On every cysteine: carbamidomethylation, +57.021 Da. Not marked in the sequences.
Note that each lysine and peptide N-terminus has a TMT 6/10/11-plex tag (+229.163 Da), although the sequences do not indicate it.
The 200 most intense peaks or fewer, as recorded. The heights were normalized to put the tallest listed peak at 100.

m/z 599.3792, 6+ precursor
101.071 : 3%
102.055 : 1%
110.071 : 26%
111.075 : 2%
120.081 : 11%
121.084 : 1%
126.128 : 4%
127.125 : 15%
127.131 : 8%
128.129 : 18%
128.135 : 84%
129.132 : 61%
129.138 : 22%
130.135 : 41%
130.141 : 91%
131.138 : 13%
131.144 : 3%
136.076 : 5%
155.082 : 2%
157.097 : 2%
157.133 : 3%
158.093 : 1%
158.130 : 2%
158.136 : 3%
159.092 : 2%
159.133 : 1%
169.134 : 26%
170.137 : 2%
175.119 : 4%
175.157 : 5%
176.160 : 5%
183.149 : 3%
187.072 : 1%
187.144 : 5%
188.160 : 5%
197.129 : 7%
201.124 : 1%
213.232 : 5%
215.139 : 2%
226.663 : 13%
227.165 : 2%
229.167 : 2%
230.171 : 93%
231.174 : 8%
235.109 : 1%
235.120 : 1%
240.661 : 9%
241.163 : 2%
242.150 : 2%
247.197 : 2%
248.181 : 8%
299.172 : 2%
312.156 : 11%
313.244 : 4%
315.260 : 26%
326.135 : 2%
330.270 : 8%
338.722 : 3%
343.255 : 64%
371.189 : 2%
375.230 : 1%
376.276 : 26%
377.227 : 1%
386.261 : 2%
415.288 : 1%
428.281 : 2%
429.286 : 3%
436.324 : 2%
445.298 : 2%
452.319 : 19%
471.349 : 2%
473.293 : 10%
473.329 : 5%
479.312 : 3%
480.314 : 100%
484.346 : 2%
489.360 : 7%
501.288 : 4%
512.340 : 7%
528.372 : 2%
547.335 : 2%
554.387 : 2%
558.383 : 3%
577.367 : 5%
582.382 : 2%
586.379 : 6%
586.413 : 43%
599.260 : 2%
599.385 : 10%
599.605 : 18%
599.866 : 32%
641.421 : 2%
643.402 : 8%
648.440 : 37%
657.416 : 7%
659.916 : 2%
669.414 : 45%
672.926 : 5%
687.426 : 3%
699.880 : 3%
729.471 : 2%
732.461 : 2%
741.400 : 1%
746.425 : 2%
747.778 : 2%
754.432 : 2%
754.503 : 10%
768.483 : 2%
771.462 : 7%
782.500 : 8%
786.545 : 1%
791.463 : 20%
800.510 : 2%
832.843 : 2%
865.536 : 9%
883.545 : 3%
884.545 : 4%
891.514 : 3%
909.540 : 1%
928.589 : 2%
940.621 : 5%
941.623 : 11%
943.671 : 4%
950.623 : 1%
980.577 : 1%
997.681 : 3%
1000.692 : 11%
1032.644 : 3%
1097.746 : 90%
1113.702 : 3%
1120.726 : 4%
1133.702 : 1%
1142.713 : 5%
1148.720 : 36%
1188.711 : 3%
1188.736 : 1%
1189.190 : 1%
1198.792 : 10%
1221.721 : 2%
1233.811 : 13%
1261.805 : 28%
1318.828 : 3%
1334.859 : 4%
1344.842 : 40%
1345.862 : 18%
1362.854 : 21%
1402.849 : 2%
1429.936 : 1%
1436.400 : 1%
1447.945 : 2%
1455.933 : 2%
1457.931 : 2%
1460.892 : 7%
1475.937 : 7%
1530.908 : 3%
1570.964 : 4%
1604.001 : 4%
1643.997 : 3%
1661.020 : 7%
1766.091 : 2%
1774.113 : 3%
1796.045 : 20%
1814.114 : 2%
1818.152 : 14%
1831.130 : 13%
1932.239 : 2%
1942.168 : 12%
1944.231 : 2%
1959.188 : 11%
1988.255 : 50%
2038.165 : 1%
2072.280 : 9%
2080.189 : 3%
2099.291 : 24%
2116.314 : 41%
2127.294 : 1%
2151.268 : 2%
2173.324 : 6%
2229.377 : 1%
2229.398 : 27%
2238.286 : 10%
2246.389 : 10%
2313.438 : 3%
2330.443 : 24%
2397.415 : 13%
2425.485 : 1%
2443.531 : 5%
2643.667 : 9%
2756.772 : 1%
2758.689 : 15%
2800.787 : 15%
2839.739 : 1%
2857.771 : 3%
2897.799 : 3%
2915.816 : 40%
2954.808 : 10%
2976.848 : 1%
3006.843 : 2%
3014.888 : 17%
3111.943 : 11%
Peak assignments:
Q immonium	101.071
H immonium	110.071
H immonium isotope	111.075
F immonium	120.081
F immonium isotope	121.084
reporter	126.128
reporter	127.125
reporter	127.131
reporter	128.129
reporter	128.135
reporter	129.132
reporter	129.138
reporter	130.135
reporter	130.141
reporter	131.138
reporter	131.144
PG internal	155.082
PV-CO internal	169.134
PV-CO internal isotope	170.137
LT-CO internal	187.144
PV internal	197.129
LT internal	215.139
cleaved tag	230.171
cleaved tag isotope	231.174
HP internal	235.120
b2++	240.661
b2++ isotope	241.163
IQ internal	242.150
IQG internal	299.172
PVD internal	312.156
a1	315.260
b4++	338.722
b1	343.255
y1	376.276
GK internal	415.288
DK-CO internal	445.298
a2	452.319
y2-H2O	471.349
DK internal	473.293
b2	480.314
y2	489.360
PGK internal	512.340
GLK internal	528.372
b3	577.367
DKL internal	586.379
y3	586.413
GLKD internal	643.402
PVDK internal	669.414
b8-H2O++	672.926
DKLT internal	687.426
b9-H2O++	729.471
PVDKL internal	782.500
b5	791.463
PVDKLT internal	883.545
y4	943.671
y5	1000.692
y6	1097.746
a6	1120.726
b6	1148.720
b15-NH3++	1188.711
y7	1198.792
a7	1233.811
b7	1261.805
a8	1334.859
b8-H2O	1344.842
y8	1345.862
b8	1362.854
a9	1447.945
b9-H2O	1457.931
y9	1460.892
b9	1475.937
b10	1604.001
b11-NH3	1643.997
b11	1661.020
b12	1774.113
y10	1818.152
y12	1988.255
y13-NH3	2099.291
y13	2116.314
b14-NH3	2229.377
y14	2229.398
b14	2246.389
y15-NH3	2313.438
y15	2330.443
y16	2443.531
y17	2800.787
y18-H2O	2897.799
y18	2915.816
y19	3014.888
y20	3111.943
Rank 1: IHPVDKLTIQGLKDFTPGKPLK, probability 99%
Formula: C154[13C]20H289N34[15N]5O40
Theoretical neutral mass: 3590.2302 Da
Mass error: +0.4 ppm
Explained intensity: 76%
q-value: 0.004
Organism: Homo sapiens
Stretches of unproven order: none

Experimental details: The sample comes from Homo sapiens. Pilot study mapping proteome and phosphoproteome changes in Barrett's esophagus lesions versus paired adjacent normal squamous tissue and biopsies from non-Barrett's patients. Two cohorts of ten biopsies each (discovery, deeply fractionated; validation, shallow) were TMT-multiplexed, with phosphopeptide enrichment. Recorded for this sample: material: esophageal biopsy; multiplexed: Barrett's esophagus, paired adjacent normal and non-Barrett's control biopsies. Digestion: trypsin. What were the spectra measured on? Q Exactive HF-X. The software merged each recognised isotope cluster into one peak at charge 1.